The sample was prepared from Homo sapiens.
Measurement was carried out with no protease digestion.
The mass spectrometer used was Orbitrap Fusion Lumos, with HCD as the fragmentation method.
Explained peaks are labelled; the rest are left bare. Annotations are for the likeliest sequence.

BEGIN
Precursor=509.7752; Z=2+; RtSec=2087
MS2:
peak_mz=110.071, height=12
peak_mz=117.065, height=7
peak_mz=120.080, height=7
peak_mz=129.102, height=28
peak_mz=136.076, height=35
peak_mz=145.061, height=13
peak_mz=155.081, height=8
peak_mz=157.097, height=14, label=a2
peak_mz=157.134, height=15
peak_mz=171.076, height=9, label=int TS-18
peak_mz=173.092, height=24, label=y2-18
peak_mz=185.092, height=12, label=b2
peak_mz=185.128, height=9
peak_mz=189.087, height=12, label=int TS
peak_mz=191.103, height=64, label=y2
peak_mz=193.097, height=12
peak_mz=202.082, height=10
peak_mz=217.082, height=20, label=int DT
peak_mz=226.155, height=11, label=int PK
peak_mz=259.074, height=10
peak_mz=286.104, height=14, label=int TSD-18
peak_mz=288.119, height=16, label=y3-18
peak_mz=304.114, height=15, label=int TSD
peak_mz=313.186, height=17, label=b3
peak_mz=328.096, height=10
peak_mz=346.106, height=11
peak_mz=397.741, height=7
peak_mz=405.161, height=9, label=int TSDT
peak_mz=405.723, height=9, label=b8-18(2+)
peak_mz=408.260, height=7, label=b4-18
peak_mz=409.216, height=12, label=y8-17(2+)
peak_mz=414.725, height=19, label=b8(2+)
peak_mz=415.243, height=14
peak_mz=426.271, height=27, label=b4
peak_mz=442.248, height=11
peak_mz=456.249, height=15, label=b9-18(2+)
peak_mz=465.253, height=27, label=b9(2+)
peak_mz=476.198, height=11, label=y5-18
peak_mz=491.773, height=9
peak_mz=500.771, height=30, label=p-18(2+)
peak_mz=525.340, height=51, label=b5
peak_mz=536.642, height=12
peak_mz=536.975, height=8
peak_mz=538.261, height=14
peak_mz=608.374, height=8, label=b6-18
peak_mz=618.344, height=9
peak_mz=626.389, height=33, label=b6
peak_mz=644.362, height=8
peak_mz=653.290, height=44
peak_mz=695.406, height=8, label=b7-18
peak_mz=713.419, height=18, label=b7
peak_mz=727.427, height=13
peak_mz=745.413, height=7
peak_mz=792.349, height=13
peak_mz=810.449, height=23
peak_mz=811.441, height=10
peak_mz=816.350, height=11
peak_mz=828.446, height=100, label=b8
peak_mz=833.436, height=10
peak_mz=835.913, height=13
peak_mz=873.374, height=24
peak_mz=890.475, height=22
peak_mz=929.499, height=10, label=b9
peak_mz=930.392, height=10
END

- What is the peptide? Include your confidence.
  SPKLVTSDTA
Confidence in the match: firm, 99%

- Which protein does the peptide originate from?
  E3 ubiquitin-protein ligase RNF135 (RNF135, Q8IUD6), residues 184 to 193.